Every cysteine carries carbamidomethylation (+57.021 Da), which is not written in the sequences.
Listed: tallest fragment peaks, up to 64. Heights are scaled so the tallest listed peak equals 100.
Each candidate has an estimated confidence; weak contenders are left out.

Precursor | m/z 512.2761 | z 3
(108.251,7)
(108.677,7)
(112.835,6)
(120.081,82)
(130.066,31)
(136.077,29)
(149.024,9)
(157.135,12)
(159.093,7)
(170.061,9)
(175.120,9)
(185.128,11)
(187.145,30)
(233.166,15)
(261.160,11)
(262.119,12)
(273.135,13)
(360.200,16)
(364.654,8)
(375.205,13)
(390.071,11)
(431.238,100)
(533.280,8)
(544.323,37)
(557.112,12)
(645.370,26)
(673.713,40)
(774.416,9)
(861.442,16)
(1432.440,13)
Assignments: 175.120 y1, 360.200 y3, 431.238 y4, 544.323 y5, 645.370 y6, 774.416 y7, 861.442 y8, 261.160 b2, 375.205 b3, 233.166 a2, 157.135 internal LA-CO, 185.128 internal LA, 262.119 internal FN, 120.081 imm(F), 159.093 imm(W)
Matches:
1) LFNWLSETLANAR: near certain
Mods: none
Formula: C70H107N19O20
Monoisotopic mass: 1533.7940 Da
Mass error: +8.1 ppm
Matched intensity: 62%
Bonds covered: 9 of 12
Protein: Protein TASOR (TASOR, Q9UK61)
Neutral mass: 1533.806 Da
Order not fixed by the main ion series: L1-F2, W4-L5, N11-A12

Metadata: Species: Homo sapiens. Experimental condition: material: cultured cells; fraction: HILIC fraction 06. The digesting enzyme was trypsin. Fragmentation by HCD.